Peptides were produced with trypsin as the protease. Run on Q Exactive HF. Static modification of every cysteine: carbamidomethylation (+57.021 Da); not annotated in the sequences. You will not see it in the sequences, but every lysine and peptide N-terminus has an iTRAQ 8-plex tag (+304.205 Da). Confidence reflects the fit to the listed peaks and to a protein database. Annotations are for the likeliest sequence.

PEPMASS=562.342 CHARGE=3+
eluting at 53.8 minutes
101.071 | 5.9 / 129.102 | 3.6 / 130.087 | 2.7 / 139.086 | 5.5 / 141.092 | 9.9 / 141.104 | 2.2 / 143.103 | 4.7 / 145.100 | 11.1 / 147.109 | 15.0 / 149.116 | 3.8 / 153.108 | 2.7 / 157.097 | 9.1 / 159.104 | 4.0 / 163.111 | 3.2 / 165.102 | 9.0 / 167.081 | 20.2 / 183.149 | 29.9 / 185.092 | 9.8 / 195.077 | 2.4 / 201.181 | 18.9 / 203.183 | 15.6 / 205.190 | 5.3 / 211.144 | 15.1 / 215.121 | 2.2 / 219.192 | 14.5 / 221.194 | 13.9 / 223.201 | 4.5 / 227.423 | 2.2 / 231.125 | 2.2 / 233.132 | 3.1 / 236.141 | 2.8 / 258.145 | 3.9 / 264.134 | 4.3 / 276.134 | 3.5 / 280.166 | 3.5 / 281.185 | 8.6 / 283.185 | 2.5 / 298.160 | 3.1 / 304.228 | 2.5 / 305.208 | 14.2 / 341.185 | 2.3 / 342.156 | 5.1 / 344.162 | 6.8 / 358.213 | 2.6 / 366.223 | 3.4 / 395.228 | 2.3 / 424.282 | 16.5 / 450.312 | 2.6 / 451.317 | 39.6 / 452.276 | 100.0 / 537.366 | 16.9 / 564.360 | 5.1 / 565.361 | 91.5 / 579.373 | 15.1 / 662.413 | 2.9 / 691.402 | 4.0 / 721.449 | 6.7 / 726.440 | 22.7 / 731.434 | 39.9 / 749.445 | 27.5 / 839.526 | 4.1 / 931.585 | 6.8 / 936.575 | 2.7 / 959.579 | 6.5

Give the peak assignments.
451.317 (y1 +K), 579.373 (y2 +Q), 726.440 (y3 +F), 839.526 (y4 +L), 936.575 (y5 +P), 452.276 (b1 +F), 565.361 (b2 +L), 662.413 (b3 +P), 749.445 (b4 +S), 959.579 (b6 +PL), 731.434 (b4-H2O), 424.282 (a1), 537.366 (a2), 721.449 (a4), 931.585 (a6), 157.097 (int PS-CO), 167.081 (int PS-H2O), 183.149 (int LP-CO), 185.092 (int PS), 211.144 (int LP), 276.134 (int FQ), 358.213 (int PLF), 395.228 (int LPSP), 101.071 (immonium Q), 305.208 (whole tag)

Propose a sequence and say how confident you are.
FLPSPLFQK
P(correct): 99%

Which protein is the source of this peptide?
glutathione transferase (LOC108633298, A0A452FZT2), residues 216 to 224.